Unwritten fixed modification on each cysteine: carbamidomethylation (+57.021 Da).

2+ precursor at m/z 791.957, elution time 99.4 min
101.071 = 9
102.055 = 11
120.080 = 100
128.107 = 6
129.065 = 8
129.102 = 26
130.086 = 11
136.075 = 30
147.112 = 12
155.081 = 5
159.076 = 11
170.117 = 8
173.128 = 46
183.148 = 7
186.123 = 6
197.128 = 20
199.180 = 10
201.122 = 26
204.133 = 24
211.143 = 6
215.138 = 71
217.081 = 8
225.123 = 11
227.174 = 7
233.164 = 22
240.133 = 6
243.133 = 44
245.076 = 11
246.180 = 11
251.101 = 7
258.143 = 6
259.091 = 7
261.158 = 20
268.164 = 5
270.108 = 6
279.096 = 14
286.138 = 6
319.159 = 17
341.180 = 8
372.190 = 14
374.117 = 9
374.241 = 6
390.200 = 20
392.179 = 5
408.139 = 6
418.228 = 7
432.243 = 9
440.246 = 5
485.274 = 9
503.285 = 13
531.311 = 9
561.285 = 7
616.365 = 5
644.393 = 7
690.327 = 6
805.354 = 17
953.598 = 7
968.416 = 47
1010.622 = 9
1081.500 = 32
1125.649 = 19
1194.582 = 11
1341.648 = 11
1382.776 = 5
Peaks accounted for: y1 at 147.112; y2 at 246.180; y4 at 418.228; y5 at 531.311; y6 at 644.393; y9 at 953.598; y10 at 1010.622; y11 at 1125.649; y14 at 1382.776; b2 at 201.122; y1-H2O at 129.102; y1-NH3 at 130.086; b4-H2O at 341.180; b5-H2O at 440.246; a2 at 173.128
Best match: TVTGVN(deam)GPLVILGDVK (0.95)
PTMs: deamidation on N6; Molecular formula: C71H123N17O23; Bond coverage: 9 of 15; Species: Brugia malayi; Observed mass: 1581.899 Da; Residues whose order the peaks leave open: T1-V2, T3-V5, P8-V10, G13-D14

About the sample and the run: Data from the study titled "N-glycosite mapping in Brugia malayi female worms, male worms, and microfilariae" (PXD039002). Source organism: Brugia malayi. Sample conditions: material: microfilariae; time: microfilariae; treatment: PNGase F deglycosylation in 18O water; extract: total tryptic peptides (no enrichment). The protease used was trypsin. Mass spectrometer: Q Exactive. Fragmentation method: HCD.